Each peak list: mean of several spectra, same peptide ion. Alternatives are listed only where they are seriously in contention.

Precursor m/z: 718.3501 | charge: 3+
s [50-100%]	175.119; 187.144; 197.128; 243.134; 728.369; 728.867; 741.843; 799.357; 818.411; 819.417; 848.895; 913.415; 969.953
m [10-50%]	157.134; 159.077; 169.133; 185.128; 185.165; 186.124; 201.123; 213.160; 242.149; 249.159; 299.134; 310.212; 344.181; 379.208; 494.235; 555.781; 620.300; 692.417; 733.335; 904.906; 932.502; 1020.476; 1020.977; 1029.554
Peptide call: ITLEVDQDESSEDRLTFR [99%]
Intensity explained: 58%; Species: Escherichia coli
Peak identities:
m/z 175.119: y_1
m/z 187.144: a_2
m/z 197.128: b_2-H2O
m/z 243.134: int(LE)
m/z 310.212: b_3-H2O
m/z 344.181: int(TLE)
m/z 555.781: y_9²⁺
m/z 620.300: y_10²⁺
m/z 692.417: y_5
m/z 733.335: y_12-NH3²⁺
m/z 741.843: y_12²⁺
m/z 799.357: y_13²⁺
m/z 848.895: y_14²⁺
m/z 904.906: y_15-NH3²⁺
m/z 913.415: y_15²⁺
m/z 969.953: y_16²⁺
m/z 1020.476: y_17²⁺
m/z 1020.977: y_17²⁺ isotope

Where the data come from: Sample from Escherichia coli. Fragmentation: HCD.